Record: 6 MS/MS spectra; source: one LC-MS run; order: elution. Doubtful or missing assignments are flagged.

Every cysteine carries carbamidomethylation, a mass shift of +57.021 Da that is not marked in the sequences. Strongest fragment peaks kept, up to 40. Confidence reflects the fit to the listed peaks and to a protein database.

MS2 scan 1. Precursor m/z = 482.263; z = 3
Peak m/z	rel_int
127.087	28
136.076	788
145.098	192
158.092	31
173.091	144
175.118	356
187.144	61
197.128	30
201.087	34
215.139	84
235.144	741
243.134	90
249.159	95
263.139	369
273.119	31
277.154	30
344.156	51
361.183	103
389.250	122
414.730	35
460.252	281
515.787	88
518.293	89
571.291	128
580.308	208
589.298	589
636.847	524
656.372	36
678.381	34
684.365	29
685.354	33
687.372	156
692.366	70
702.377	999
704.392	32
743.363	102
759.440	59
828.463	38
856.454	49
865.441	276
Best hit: ATIERDGIAETLR (high)
Mods: none | Bonds covered: 10 of 12
Explained peaks: 145.098 (a2), 158.092 (y1-17), 173.091 (b2), 175.118 (y1), 277.154 (b5-18^2), 389.250 (y3), 515.787 (y9^2), 518.293 (y4), 580.308 (y10^2), 636.847 (y11^2), 687.372 (y12^2), 743.363 (b7), 759.440 (y7), 856.454 (b8)

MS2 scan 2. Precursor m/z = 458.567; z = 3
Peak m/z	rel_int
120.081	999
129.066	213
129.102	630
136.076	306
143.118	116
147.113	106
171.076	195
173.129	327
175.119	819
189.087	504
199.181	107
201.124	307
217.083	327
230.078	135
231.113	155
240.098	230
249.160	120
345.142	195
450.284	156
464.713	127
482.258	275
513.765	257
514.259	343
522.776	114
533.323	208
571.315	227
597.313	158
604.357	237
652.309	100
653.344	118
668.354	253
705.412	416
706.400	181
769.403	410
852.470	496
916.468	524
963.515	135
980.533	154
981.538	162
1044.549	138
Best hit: ISEQFTAM(+15.99)FKR (high)
Mods: oxidation on M8 | Bonds covered: 8 of 10
Explained peaks: 120.081 (F immonium), 173.129 (a2), 175.119 (y1), 189.087 (internal SE-28), 201.124 (b2), 217.083 (internal SE), 345.142 (internal SEQ), 450.284 (y3), 513.765 (y8-18^2), 514.259 (y8-17^2), 522.776 (y8^2), 533.323 (y4-64), 597.313 (y4), 604.357 (y5-64), 668.354 (y5), 769.403 (y6), 852.470 (y7-64), 916.468 (y7), 980.533 (y8-64), 981.538 (y8-64 M+1)

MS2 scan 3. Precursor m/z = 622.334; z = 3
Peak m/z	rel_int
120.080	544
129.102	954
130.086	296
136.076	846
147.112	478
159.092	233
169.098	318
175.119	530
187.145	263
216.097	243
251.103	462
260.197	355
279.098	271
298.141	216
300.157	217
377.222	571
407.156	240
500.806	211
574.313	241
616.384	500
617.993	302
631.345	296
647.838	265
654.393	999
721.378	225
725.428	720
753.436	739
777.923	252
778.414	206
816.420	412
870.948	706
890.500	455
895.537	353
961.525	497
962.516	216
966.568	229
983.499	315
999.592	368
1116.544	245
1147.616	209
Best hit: GNTALHIASLAGQEDIVR (low)
Explained peaks: 175.119 (y1), 631.345 (y5), 778.414 (b8), 816.420 (y7), 961.525 (b10-17), 983.499 (y9-17)

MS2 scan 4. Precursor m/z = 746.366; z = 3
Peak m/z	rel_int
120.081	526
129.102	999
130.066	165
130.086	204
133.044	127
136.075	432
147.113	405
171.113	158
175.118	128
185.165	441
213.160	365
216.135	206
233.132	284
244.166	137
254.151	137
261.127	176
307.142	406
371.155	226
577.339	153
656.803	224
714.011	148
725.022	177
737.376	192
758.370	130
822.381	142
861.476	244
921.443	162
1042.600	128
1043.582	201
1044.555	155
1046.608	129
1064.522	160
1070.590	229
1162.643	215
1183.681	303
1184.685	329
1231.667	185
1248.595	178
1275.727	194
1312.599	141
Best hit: VIISAPSADAPM(+15.99)FVM(+15.99)GVNEEK (fairly high)
Mods: oxidation on M12 and oxidation on M15 | Bonds covered: 5 of 20
Explained peaks: 120.081 (F immonium), 129.102 (y1-18), 130.066 (y2-17^2), 130.086 (y1-17), 147.113 (y1), 185.165 (a2), 213.160 (b2), 656.803 (y11^2), 758.370 (y7-64), 822.381 (y7), 921.443 (y8), 1248.595 (y11-64), 1312.599 (y11)

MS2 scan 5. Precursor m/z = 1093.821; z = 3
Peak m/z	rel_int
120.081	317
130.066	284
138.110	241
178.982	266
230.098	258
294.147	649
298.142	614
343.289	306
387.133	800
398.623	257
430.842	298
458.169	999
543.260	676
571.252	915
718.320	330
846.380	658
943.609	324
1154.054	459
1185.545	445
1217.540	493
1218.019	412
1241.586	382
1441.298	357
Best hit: CPEALFQPSFLGM(+15.99)ESCGLHETTYNSIM(+15.99)K (low)
Explained peaks: 120.081 (F immonium), 230.098 (a2), 294.147 (y2), 298.142 (internal PEA), 387.133 (b3), 458.169 (b4), 543.260 (a5), 571.252 (b5), 718.320 (b6), 846.380 (b7), 1185.545 (y21-64^2), 1217.540 (y21^2)

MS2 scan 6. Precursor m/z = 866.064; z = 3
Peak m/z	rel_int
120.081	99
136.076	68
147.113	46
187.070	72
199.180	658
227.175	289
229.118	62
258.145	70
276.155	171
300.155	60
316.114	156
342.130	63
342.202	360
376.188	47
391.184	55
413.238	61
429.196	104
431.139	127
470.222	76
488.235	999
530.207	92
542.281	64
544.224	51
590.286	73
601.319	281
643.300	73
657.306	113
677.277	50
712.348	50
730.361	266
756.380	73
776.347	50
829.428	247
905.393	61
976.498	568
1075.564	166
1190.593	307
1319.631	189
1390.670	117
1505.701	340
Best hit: LCYVALDFEQEM(+15.99)TTAASSSSLEK (low)
Explained peaks: 120.081 (F immonium), 136.076 (Y immonium), 147.113 (y1), 258.145 (y2-18), 276.155 (y2)

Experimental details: Proteins were subjected to digestion with trypsin. Spectrometer: Q Exactive HF.